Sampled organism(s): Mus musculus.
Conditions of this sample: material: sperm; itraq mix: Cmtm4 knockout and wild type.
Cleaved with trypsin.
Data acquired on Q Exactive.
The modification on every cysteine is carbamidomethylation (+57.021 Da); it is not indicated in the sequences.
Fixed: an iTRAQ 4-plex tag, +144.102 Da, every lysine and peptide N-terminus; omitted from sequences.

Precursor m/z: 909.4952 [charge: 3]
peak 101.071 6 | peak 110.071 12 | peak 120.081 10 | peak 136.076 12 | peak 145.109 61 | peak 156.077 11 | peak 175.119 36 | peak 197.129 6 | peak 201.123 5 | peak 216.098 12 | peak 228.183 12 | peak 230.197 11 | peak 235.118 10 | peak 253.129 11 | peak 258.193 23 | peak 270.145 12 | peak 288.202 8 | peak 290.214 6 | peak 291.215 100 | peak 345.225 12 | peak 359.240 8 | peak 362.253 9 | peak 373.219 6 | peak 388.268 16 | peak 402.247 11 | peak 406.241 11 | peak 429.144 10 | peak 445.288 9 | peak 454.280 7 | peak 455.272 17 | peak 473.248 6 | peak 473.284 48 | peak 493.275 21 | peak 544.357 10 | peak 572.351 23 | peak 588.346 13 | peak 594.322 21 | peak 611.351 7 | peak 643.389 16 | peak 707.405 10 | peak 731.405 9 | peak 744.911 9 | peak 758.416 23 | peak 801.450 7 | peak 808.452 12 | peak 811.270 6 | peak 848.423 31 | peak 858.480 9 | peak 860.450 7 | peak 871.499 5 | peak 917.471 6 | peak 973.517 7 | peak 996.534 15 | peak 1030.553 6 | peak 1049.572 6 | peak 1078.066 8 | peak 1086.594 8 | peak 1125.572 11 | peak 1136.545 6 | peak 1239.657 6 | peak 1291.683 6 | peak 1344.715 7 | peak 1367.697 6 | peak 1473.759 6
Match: LSQVADISEKELESTTLTSDK (almost certain, 99%)
Molecular formula: C108[13C]9H200N27[15N]3O43; Error: +1.4 ppm; Share of listed intensity explained: 60%; Bonds covered: 17 of 20; From protein: Fibrous sheath CABYR-binding protein (Fscb, A1EGX6); Order not shown by the fragments: S8-K10, S14-T15
Peak identities:
peak 101.071 6 "immonium Q" | peak 110.071 12 "?" | peak 120.081 10 "?" | peak 136.076 12 "?" | peak 145.109 61 "tag ion" | peak 156.077 11 "?" | peak 175.119 36 "?" | peak 197.129 6 "?" | peak 201.123 5 "int. IS" | peak 216.098 12 "int. SQ" | peak 228.183 12 "?" | peak 230.197 11 "a1+" | peak 235.118 10 "?" | peak 253.129 11 "?" | peak 258.193 23 "b1+" | peak 270.145 12 "?" | peak 288.202 8 "?" | peak 290.214 6 "?" | peak 291.215 100 "y1+" | peak 345.225 12 "b2+" | peak 359.240 8 "?" | peak 362.253 9 "?" | peak 373.219 6 "?" | peak 388.268 16 "?" | peak 402.247 11 "int. EK" | peak 406.241 11 "y2+" | peak 429.144 10 "?" | peak 445.288 9 "a3+" | peak 454.280 7 "?" | peak 455.272 17 "b3-H2O+" | peak 473.248 6 "?" | peak 473.284 48 "b3+" | peak 493.275 21 "y3+" | peak 544.357 10 "a4+" | peak 572.351 23 "b4+" | peak 588.346 13 "?" | peak 594.322 21 "y4+" | peak 611.351 7 "?" | peak 643.389 16 "b5+" | peak 707.405 10 "y5+" | peak 731.405 9 "?" | peak 744.911 9 "b11++" | peak 758.416 23 "b6+" | peak 801.450 7 "b12++" | peak 808.452 12 "y6+" | peak 811.270 6 "?" | peak 848.423 31 "?" | peak 858.480 9 "?" | peak 860.450 7 "?" | peak 871.499 5 "b7+" | peak 917.471 6 "?" | peak 973.517 7 "?" | peak 996.534 15 "y8+" | peak 1030.553 6 "?" | peak 1049.572 6 "?" | peak 1078.066 8 "y17++" | peak 1086.594 8 "?" | peak 1125.572 11 "y9+" | peak 1136.545 6 "?" | peak 1239.657 6 "?" | peak 1291.683 6 "?" | peak 1344.715 7 "?" | peak 1367.697 6 "y11+" | peak 1473.759 6 "?"